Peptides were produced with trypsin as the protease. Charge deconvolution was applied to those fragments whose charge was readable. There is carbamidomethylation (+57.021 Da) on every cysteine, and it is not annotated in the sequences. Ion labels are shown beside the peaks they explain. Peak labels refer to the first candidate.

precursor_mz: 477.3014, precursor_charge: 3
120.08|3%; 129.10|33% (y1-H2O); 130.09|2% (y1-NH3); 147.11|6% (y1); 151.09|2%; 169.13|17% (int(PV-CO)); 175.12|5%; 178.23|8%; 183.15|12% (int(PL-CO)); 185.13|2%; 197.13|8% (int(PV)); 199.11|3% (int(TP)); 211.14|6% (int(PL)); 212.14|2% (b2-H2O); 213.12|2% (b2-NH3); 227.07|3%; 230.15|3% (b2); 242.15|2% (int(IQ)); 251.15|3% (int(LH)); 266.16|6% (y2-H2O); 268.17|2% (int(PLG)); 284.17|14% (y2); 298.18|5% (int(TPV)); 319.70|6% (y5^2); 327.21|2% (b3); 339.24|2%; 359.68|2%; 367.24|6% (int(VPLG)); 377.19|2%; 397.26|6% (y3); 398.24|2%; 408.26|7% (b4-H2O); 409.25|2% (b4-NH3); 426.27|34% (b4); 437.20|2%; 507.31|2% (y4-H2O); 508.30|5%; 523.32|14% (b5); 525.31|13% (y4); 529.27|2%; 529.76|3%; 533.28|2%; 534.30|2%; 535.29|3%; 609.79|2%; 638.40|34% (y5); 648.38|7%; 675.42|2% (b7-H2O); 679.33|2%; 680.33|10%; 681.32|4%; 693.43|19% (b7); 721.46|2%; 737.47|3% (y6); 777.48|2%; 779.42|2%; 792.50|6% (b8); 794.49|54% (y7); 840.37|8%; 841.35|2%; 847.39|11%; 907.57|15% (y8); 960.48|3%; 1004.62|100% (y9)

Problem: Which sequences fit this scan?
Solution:
1. KTPVPLGVIQLHK	0.99